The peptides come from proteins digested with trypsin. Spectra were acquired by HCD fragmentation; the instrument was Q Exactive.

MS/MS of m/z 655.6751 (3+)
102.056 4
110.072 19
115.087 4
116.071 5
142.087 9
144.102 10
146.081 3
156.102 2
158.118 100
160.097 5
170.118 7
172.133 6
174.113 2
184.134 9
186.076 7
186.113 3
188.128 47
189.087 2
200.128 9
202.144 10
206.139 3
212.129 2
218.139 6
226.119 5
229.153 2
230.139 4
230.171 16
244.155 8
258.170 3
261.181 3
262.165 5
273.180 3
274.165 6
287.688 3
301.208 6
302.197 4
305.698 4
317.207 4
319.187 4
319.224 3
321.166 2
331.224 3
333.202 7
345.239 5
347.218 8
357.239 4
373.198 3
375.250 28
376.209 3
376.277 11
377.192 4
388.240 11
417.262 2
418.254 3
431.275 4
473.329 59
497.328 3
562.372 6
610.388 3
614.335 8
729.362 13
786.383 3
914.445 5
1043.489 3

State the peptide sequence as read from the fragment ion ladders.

Precursor m/z 655.6751 at 3+ works out to 1964.003 Da neutral mass.

y ladder, starting at 19.018 for water plus a proton, read from the C-terminus:
y1 376.277: +357.259 = K(+229.16)
y2 473.329: +97.052 = P
y3 610.388: +137.059 = H
The gap from the last y ion to the whole peptide (MH+) is 1354.62, which corresponds to a gap that this step does not resolve

Starting from a proton (1.007), the b series reads from the N-terminus:
b1 301.208: +300.201 = A with the terminal +229.16
b2 388.240: +87.032 = S
b4 614.335: +226.095 = possibly E + P
b5 729.362: +115.027 = D
b6 786.383: +57.021 = G
b7 914.445: +128.062 = Q
b8 1043.489: +129.044 = E

The complement of y 610.388 lies 312.14 from b 1043.489: a gap that this step does not resolve

That gives (tmt)-AS[gap 226.095]DGQE[gap 312.14]HPK(tmt); these steps do not settle the rest.

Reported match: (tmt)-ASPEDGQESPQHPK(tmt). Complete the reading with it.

PE accounts for the 226.095 gap (calc. 226.095).
SPQ accounts for the 312.14 gap (calc. 312.143).
Peptide mass: 1964.001 Da (calculated).

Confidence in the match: high
Assignments: 376.28 -> y1+ +K(tmt) | 473.33 -> y2+ +P | 610.39 -> y3+ +H | 305.70 -> y3++ | 418.25 -> y5++ +PQ | 301.21 -> b1+ +(tmt)-A | 388.24 -> b2+ +S | 614.34 -> b4+ +PE | 729.36 -> b5+ +D | 786.38 -> b6+ +G | 914.45 -> b7+ +Q | 1043.49 -> b8+ +E | 102.06 -> imm. E | 110.07 -> imm. H | 230.17 -> cleaved tag